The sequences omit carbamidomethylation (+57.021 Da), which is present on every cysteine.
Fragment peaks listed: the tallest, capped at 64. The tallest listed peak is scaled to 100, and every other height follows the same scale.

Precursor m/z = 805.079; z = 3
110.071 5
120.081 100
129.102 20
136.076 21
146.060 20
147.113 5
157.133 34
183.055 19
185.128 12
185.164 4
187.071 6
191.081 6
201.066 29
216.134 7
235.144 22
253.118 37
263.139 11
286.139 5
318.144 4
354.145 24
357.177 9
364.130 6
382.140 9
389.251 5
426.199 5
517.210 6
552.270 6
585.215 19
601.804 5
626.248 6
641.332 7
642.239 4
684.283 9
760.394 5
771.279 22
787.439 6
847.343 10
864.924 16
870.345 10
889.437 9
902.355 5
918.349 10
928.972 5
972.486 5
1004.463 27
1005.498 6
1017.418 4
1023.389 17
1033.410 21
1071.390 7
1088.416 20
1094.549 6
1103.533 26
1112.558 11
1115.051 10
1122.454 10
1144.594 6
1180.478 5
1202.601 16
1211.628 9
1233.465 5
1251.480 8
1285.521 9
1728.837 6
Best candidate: ALGDLSKPGDGTVVVDEQQDNKK
Estimated confidence: 99%
Molecular formula: C101H169N29O39 | Explained intensity: 31% | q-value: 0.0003 | From protein: Sodium/potassium/calcium exchanger 1 (SLC24A1, Q28139) | Neutral mass: 2412.215 Da | Termini: one end was not made by the enzyme
Interpreted peaks:
y1: 147.113
y3: 389.251
y6: 760.394
y7: 889.437
y8: 1004.463
y9: 1103.533
y9²⁺: 552.270
y10: 1202.601
y10²⁺: 601.804
y16: 1728.837
y16²⁺: 864.924
y17²⁺: 928.972
y18²⁺: 972.486
y21²⁺: 1115.051
b2: 185.128
b4: 357.177
b12: 1112.558
b13: 1211.628
y1-H2O: 129.102
b12-H2O: 1094.549
a2: 157.133
int. LGD: 286.139

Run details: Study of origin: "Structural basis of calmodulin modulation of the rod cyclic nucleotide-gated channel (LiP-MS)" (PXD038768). The biological source of the sample is Bos taurus. Experimental condition: material: rod outer segment membranes. Enzymatic digestion was performed using trypsin. The peptide ions were fragmented by HCD; the mass spectrometer was Orbitrap Exploris 480.